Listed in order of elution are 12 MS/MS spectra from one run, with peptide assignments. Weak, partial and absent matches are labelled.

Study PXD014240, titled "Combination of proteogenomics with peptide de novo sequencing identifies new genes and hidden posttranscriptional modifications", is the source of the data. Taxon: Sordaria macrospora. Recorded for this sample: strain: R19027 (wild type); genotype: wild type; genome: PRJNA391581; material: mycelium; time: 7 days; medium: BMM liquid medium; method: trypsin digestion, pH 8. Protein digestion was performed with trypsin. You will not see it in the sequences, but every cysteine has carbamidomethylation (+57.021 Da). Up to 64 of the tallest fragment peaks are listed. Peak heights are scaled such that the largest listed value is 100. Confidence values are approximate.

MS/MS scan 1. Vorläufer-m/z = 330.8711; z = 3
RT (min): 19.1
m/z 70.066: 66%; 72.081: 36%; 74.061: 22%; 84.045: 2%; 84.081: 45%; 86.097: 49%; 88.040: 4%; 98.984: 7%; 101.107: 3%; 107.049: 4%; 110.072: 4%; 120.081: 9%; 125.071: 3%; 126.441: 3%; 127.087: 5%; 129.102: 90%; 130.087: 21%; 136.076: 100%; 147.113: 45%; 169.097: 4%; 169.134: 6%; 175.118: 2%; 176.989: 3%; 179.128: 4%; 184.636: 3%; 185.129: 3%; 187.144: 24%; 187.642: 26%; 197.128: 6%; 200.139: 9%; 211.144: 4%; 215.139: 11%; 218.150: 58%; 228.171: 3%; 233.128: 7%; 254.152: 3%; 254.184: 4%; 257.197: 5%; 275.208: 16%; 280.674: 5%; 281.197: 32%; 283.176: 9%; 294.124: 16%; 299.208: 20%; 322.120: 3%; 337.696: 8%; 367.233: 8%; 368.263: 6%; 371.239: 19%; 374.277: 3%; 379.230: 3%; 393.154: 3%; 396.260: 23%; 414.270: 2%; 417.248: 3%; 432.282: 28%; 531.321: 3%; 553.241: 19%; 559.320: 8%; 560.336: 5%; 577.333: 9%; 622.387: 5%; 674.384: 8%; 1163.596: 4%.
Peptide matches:
- KAFEIALAK [0.40]
- something unlisted [0.60]
Ion assignments: 147.113 y1, 74.061 y1++, 218.150 y2, 200.139 b2, 129.102 y1-H2O, 130.087 y1-NH3, 101.107 a1, 84.045 immonium E-H2O, 84.081 immonium K-NH3, 86.097 immonium L/I, 120.081 immonium F

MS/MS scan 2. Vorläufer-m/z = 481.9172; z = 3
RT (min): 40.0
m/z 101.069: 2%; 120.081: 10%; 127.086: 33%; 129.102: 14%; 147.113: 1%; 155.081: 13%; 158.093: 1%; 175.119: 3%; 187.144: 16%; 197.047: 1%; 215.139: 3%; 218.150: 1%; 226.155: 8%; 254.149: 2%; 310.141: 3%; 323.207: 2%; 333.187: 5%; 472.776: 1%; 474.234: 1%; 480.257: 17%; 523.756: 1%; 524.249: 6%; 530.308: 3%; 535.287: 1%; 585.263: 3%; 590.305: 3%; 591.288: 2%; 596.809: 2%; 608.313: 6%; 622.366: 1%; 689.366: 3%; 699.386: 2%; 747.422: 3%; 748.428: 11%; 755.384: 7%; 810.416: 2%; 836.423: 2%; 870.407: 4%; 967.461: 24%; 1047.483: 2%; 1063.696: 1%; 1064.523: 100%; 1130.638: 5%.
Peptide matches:
- GPPKPPDFQFSAR [0.99]
Ion assignments: 175.119 y1, 333.187 y3, 480.257 y4, 608.313 y5, 755.384 y6, 870.407 y7, 967.461 y8, 1064.523 y9, 596.809 y10++, 155.081 b2, 689.366 b7, 836.423 b8, 158.093 y1-NH3, 590.305 y5-H2O, 591.288 y5-NH3, 1047.483 y9-NH3, 523.756 y9-H2O++, 524.249 y9-NH3++, 474.234 b9-NH3++, 127.086 a2, 226.155 int PK, 310.141 int PPD, 323.207 int PPK, 535.287 int PKPPD, 585.263 int PPDFQ, 101.069 immonium Q, 120.081 immonium F

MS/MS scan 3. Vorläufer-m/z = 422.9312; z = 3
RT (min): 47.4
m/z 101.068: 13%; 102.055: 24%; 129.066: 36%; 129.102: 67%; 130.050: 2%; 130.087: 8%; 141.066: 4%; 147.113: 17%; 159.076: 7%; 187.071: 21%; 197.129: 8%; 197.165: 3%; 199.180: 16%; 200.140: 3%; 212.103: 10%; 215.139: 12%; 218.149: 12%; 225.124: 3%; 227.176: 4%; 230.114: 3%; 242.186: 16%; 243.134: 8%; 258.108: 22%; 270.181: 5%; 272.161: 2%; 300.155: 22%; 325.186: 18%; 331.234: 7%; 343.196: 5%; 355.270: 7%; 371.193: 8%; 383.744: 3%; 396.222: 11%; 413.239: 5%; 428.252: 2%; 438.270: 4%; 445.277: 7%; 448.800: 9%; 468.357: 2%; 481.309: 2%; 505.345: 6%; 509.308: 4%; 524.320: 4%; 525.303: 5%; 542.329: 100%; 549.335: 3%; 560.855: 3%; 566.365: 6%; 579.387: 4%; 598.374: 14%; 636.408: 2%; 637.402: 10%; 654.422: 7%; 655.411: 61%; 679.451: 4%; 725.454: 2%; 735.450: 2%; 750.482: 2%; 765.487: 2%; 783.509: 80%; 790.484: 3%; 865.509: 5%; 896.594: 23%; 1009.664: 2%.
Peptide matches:
- AGEIIKLPNLAK [0.99]
Ion assignments: 147.113 y1, 218.149 y2, 331.234 y3, 445.277 y4, 542.329 y5, 655.411 y6, 783.509 y7, 896.594 y8, 448.800 y8++, 505.345 y9++, 598.374 y11++, 129.066 b2, 258.108 b3, 371.193 b4, 725.454 b7, 129.102 y1-H2O, 130.087 y1-NH3, 200.140 y2-H2O, 428.252 y4-NH3, 525.303 y5-NH3, 383.744 y7-NH3++, 560.855 y10-H2O++, 230.114 a3, 343.196 a4, 159.076 int GE-CO, 187.071 int GE, 199.180 int II-CO, 212.103 int PN, 215.139 int EI-CO, 225.124 int EI-H2O, 227.176 int II, 242.186 int IK, 243.134 int EI, 300.155 int GEI, 325.186 int LPN, 355.270 int IIK, 396.222 int PNLA, 413.239 int GEII, 438.270 int LPNL, 468.357 int IIKL, 102.055 immonium E

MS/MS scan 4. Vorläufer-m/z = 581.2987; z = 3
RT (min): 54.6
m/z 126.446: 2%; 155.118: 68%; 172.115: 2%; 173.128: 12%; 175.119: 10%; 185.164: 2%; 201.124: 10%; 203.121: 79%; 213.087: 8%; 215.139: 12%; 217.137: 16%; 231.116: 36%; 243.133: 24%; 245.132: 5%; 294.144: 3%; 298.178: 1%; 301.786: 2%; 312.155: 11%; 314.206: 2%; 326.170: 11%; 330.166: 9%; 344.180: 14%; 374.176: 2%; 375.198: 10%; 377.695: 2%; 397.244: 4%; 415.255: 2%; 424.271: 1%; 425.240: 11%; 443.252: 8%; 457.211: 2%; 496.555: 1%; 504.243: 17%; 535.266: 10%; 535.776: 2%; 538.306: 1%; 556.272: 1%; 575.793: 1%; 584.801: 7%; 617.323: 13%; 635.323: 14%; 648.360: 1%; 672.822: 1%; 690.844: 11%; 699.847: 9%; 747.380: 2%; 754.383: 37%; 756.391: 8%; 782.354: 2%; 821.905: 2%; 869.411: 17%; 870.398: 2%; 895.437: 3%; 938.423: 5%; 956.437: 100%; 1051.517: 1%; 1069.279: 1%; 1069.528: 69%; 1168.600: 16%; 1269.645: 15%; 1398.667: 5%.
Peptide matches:
- VMIETVISDHIEAER [0.99]
Ion assignments: 175.119 y1, 375.198 y3, 504.243 y4, 617.323 y5, 754.383 y6, 377.695 y6++, 869.411 y7, 956.437 y8, 1069.528 y9, 535.266 y9++, 1168.600 y10, 584.801 y10++, 1269.645 y11, 635.323 y11++, 1398.667 y12, 699.847 y12++, 756.391 y13++, 821.905 y14++, 231.116 b2, 938.423 y8-H2O, 1051.517 y9-H2O, 575.793 y10-H2O++, 690.844 y12-H2O++, 747.380 y13-H2O++, 556.272 b5-H2O, 203.121 a2, 173.128 int TV-CO, 201.124 int TV, 215.139 int IE-CO, 217.137 int MI-CO, 243.133 int IE, 245.132 int MI, 312.155 int ETV-H2O, 314.206 int TVI, 326.170 int IET-H2O, 330.166 int ETV, 344.180 int IET, 374.176 int MIE, 443.252 int IETV

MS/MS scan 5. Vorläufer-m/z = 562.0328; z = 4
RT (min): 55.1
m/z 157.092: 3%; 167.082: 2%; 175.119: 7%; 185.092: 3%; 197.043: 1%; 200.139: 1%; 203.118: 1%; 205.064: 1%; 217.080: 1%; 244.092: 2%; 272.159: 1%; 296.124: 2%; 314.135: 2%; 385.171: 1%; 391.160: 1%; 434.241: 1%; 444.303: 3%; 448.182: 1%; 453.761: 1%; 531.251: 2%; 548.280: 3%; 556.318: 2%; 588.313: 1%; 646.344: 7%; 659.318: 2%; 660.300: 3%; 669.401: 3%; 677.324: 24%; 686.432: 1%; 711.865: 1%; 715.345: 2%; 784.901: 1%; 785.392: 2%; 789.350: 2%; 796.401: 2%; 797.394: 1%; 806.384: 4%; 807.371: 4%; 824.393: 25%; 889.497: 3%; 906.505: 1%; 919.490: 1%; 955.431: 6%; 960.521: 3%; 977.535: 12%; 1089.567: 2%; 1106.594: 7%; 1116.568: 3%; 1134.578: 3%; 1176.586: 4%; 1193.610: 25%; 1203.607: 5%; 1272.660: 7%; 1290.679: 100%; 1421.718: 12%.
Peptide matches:
- KTGFNEFMPSEAGYLELRR [0.99]
Ion assignments: 175.119 y1, 444.303 y3, 686.432 y5, 453.761 y7++, 1106.594 y9, 1290.679 y11, 1421.718 y12, 784.901 y13++, 434.241 b4, 548.280 b5, 677.324 b6, 824.393 b7, 955.431 b8, 556.318 y4-NH3, 669.401 y5-NH3, 960.521 y8-NH3, 1089.567 y9-NH3, 588.313 y10-H2O++, 1272.660 y11-H2O, 531.251 b5-NH3, 659.318 b6-H2O, 660.300 b6-NH3, 806.384 b7-H2O, 807.371 b7-NH3, 796.401 a7, 167.082 int PS-H2O, 185.092 int PS, 217.080 int SE, 244.092 int NE, 296.124 int PSE-H2O, 314.135 int PSE, 385.171 int PSEA, 391.160 int FNE, 448.182 int GFNE

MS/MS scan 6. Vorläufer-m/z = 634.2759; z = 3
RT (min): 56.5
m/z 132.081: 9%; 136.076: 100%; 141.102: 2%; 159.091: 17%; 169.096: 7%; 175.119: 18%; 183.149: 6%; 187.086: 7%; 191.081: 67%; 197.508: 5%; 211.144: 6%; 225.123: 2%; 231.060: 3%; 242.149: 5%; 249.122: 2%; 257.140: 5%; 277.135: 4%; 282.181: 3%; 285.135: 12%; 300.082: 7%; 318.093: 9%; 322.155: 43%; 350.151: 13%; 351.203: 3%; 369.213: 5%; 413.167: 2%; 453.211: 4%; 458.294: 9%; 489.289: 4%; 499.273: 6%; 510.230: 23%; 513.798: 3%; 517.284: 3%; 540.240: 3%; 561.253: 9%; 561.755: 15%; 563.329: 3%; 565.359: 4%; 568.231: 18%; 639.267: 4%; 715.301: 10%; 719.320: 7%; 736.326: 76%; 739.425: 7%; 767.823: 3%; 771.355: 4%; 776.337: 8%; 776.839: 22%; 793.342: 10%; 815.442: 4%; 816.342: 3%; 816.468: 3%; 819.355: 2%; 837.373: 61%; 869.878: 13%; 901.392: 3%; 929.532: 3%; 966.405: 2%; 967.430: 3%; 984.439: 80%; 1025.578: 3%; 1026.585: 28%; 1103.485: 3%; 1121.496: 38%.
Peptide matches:
- YWDDSIHFTPEGYDR [0.99]
Ion assignments: 175.119 y1, 453.211 y3, 510.230 y4, 639.267 y5, 736.326 y6, 837.373 y7, 984.439 y8, 1121.496 y9, 561.253 y9++, 776.337 y13++, 350.151 b2, 819.355 y7-H2O, 1103.485 y9-H2O, 767.823 y13-NH3++, 322.155 a2, 231.060 int DD, 249.122 int FT, 257.140 int HF-CO, 285.135 int HF, 300.082 int DDS-H2O, 318.093 int DDS, 136.076 immonium Y, 159.091 immonium W

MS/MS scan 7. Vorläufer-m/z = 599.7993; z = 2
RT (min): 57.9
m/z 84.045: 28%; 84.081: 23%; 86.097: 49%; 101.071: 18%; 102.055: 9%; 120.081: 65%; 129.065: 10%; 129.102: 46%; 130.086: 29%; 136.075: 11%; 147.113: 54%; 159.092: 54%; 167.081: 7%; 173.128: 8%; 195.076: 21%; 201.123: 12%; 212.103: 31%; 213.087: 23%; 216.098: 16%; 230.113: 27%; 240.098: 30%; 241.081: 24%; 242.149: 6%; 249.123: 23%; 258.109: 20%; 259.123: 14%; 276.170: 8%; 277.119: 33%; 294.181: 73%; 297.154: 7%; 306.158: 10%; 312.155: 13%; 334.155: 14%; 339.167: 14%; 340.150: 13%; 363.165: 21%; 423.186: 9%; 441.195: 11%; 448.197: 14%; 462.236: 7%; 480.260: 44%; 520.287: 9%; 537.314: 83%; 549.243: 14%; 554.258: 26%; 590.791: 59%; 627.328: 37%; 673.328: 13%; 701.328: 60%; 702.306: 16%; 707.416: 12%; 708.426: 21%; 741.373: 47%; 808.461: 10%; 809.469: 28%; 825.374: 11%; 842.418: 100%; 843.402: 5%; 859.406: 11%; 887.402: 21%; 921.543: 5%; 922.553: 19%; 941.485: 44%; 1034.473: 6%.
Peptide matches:
- QEVTNFWFK [0.99]
Ion assignments: 147.113 y1, 294.181 y2, 480.260 y3, 627.328 y4, 741.373 y5, 842.418 y6, 941.485 y7, 258.109 b2, 129.102 y1-H2O, 130.086 y1-NH3, 276.170 y2-H2O, 240.098 b2-H2O, 241.081 b2-NH3, 339.167 b3-H2O, 340.150 b3-NH3, 441.195 b4-NH3, 554.258 b5-H2O, 701.328 b6-H2O, 702.306 b6-NH3, 887.402 b7-H2O, 1034.473 b8-H2O, 101.071 a1, 230.113 a2, 590.791 prec-H2O++, 173.128 int VT-CO, 201.123 int VT, 216.098 int TN, 306.158 int FW-CO, 334.155 int FW, 363.165 int TNF, 448.197 int NFW, 462.236 int VTNF, 549.243 int TNFW, 84.045 immonium E-H2O, 84.081 immonium K-NH3, 102.055 immonium E, 120.081 immonium F, 159.092 immonium W

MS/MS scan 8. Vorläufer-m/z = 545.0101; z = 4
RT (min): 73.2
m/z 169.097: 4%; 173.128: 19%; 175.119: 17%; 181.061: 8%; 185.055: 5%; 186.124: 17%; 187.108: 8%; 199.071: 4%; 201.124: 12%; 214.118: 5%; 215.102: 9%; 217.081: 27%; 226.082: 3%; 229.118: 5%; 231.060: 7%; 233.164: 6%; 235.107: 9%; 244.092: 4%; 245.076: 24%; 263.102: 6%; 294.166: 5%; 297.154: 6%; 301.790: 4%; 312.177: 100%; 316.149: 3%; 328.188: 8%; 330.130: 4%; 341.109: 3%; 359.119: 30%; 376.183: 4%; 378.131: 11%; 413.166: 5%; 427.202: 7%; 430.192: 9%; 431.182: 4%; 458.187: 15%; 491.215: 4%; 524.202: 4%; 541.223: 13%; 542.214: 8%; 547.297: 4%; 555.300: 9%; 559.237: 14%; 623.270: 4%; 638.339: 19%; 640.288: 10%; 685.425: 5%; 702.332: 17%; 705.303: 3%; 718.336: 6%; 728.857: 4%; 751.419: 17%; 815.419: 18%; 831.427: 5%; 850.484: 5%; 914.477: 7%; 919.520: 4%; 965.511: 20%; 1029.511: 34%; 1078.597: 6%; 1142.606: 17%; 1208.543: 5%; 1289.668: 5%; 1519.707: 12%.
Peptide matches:
- DENVTVDDFIDVIM(ox)KDHR [0.99]
Ion assignments: 175.119 y1, 312.177 y2, 427.202 y3, 555.300 y4, 702.332 y5, 815.419 y6, 914.477 y7, 1029.511 y8, 1142.606 y9, 1289.668 y10, 1519.707 y12, 245.076 b2, 359.119 b3, 458.187 b4, 559.237 b5, 294.166 y2-H2O, 638.339 y5-CH4SO, 751.419 y6-CH4SO, 850.484 y7-CH4SO, 965.511 y8-CH4SO, 1078.597 y9-CH4SO, 341.109 b3-H2O, 541.223 b5-H2O, 542.214 b5-NH3, 640.288 b6-H2O, 217.081 a2, 430.192 a4, 173.128 int VT-CO, 186.124 int NV-CO, 187.108 int VD-CO, 201.124 int VT, 214.118 int NV, 215.102 int VD, 226.082 int EN-H2O, 229.118 int ID, 231.060 int DD, 235.107 int DF-CO, 244.092 int EN, 263.102 int DF, 316.149 int TVD, 328.188 int IDV, 330.130 int VDD, 378.131 int DDF, 491.215 int DDFI

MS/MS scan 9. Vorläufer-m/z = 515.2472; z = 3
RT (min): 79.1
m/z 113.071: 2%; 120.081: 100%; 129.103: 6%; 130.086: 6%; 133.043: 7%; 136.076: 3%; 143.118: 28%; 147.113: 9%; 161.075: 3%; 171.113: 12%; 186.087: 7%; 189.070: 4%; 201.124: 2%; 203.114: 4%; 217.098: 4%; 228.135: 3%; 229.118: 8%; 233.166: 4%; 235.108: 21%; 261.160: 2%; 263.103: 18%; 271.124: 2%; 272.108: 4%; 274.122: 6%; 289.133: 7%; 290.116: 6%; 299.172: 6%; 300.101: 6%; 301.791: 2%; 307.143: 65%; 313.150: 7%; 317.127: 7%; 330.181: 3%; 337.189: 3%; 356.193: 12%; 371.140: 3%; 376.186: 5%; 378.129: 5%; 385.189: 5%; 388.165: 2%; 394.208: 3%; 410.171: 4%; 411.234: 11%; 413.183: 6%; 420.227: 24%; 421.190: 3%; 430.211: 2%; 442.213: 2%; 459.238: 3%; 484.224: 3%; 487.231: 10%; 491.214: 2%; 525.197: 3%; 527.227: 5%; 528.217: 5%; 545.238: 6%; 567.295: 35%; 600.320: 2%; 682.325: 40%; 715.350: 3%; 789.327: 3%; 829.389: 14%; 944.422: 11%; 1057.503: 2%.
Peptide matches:
- AVQGMLDFDFICK [0.99]
Ion assignments: 147.113 y1, 307.143 y2, 420.227 y3, 567.295 y4, 682.325 y5, 829.389 y6, 944.422 y7, 1057.503 y8, 171.113 b2, 299.172 b3, 356.193 b4, 487.231 b5, 600.320 b6, 715.350 b7, 129.103 y1-H2O, 130.086 y1-NH3, 289.133 y2-H2O, 290.116 y2-NH3, 143.118 a2, 459.238 a5, 161.075 int GM-CO, 186.087 int QG, 189.070 int GM, 201.124 int LD-CO, 228.135 int VQ, 229.118 int LD, 233.166 int FI-CO, 235.108 int DF-CO, 261.160 int FI, 263.103 int DF, 274.122 int IC, 317.127 int QGM, 376.186 int LDF, 378.129 int DFD, 410.171 int FDF, 421.190 int FIC, 430.211 int QGML, 491.214 int LDFD, 525.197 int DFDF, 120.081 immonium F, 133.043 immonium C(cam)

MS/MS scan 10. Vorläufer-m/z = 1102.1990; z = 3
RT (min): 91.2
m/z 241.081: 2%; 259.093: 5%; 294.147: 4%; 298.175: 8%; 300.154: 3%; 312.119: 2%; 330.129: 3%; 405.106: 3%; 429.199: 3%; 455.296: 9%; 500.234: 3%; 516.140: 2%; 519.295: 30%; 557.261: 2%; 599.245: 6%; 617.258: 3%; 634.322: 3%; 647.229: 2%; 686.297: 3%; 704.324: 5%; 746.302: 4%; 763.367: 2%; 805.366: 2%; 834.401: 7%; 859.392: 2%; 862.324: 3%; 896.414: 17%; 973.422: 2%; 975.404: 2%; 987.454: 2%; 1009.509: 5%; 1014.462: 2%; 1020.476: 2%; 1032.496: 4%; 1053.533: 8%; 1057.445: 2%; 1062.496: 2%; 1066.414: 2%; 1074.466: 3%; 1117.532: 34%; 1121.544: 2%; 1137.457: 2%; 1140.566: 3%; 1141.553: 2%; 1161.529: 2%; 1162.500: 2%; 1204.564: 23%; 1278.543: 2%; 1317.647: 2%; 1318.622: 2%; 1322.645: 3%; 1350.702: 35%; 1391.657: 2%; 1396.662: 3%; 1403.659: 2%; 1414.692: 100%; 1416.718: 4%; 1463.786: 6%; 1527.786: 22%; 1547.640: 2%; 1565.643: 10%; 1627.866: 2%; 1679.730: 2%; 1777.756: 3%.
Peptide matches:
- GLEEAGFTNIECEDLVIPLSPWAEDPKM(ox)K [0.99]
Ion assignments: 294.147 y2, 519.295 y4, 634.322 y5, 763.367 y6, 834.401 y7, 1020.476 y8, 1117.532 y9, 1204.564 y10, 1317.647 y11, 1414.692 y12, 1527.786 y13, 300.154 b3, 429.199 b4, 500.234 b5, 704.324 b7, 805.366 b8, 1032.496 b10, 1161.529 b11, 1565.643 b14, 455.296 y4-CH4SO, 1053.533 y9-CH4SO, 1140.566 y10-CH4SO, 1350.702 y12-CH4SO, 1463.786 y13-CH4SO, 1547.640 b14-H2O, 241.081 int EE-H2O, 259.093 int EE, 298.175 int PLS, 312.119 int EEA-H2O, 330.129 int EEA, 405.106 int CED, 599.245 int PWAED

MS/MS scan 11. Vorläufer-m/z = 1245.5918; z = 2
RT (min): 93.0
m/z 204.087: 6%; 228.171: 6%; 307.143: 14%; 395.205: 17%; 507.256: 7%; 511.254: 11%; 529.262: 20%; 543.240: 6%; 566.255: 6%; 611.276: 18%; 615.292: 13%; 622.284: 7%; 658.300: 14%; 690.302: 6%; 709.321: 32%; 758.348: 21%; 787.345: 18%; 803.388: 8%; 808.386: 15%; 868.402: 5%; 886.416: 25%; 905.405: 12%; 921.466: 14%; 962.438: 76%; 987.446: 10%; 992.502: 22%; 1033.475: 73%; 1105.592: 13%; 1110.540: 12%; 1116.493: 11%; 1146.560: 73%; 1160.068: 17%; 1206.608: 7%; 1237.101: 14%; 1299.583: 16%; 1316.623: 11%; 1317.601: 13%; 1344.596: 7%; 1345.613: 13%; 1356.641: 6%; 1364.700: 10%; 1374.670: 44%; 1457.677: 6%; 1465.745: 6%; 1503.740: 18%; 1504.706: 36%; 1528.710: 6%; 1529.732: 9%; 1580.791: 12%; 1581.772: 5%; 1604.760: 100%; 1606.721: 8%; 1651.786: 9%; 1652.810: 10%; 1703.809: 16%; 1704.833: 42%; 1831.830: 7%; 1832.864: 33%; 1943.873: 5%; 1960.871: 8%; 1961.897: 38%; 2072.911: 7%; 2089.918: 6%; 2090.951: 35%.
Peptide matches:
- GDVKEEEVTEEVLAGFFSEYGR [0.99]
Ion assignments: 395.205 y3, 611.276 y5, 758.348 y6, 905.405 y7, 962.438 y8, 1033.475 y9, 1146.560 y10, 1374.670 y12, 1503.740 y13, 1604.760 y14, 1703.809 y15, 1832.864 y16, 1961.897 y17, 2090.951 y18, 529.262 b5, 658.300 b6, 787.345 b7, 886.416 b8, 987.446 b9, 1116.493 b10, 1344.596 b12, 1457.677 b13, 1528.710 b14, 1356.641 y12-H2O, 1943.873 y17-H2O, 2072.911 y18-H2O, 511.254 b5-H2O, 868.402 b8-H2O, 1316.623 a12, 228.171 int VK
Probable second peptide in the scan: FPSESAAINGENVPVDGNTAIADTGTTLALVSDTVCK (3+, m/z 1245.61): 307.143 y2, 507.256 y4, 622.284 y5, 709.321 y6, 803.388 b8, 808.386 y7, 921.466 y8, 992.502 y9, 1105.592 y10, 1364.700 y13, 1465.745 y14

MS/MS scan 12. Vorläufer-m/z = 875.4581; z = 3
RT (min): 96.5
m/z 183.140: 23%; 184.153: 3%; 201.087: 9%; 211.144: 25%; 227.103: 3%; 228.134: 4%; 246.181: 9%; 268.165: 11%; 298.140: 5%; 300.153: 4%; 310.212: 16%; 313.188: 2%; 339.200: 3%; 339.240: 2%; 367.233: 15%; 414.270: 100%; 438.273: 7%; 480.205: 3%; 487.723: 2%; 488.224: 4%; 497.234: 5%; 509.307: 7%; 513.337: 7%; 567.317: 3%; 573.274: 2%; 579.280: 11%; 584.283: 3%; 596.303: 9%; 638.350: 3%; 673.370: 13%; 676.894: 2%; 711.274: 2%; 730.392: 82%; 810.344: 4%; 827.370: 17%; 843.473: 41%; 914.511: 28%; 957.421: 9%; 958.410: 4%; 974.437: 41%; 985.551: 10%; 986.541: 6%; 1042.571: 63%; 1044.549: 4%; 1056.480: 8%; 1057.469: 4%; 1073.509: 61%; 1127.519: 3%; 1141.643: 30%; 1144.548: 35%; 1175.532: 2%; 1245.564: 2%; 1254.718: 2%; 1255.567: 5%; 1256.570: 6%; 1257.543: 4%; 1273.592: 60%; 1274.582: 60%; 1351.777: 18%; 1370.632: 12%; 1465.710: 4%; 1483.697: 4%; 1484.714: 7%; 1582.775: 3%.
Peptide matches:
- VGPENVCAFVAEPIVGAALGCVPAVK [0.99]
Ion assignments: 246.181 y2, 414.270 y4, 513.337 y5, 673.370 y6, 730.392 y7, 843.473 y8, 914.511 y9, 985.551 y10, 1042.571 y11, 1141.643 y12, 1254.718 y13, 1351.777 y14, 497.234 b5, 596.303 b6, 827.370 b8, 974.437 b9, 1073.509 b10, 1144.548 b11, 1273.592 b12, 1370.632 b13, 1582.775 b15, 480.205 b5-NH3, 579.280 b6-NH3, 810.344 b8-NH3, 957.421 b9-NH3, 1056.480 b10-NH3, 1127.519 b11-NH3, 1255.567 b12-H2O, 1256.570 b12-NH3, 1465.710 b14-H2O, 201.087 int AE, 211.144 int PI, 227.103 int PE, 228.134 int VGA, 268.165 int VPA, 298.140 int AEP, 300.153 int VAE, 310.212 int PIV, 313.188 int GAAL, 367.233 int PIVG, 438.273 int PIVGA, 509.307 int PIVGAA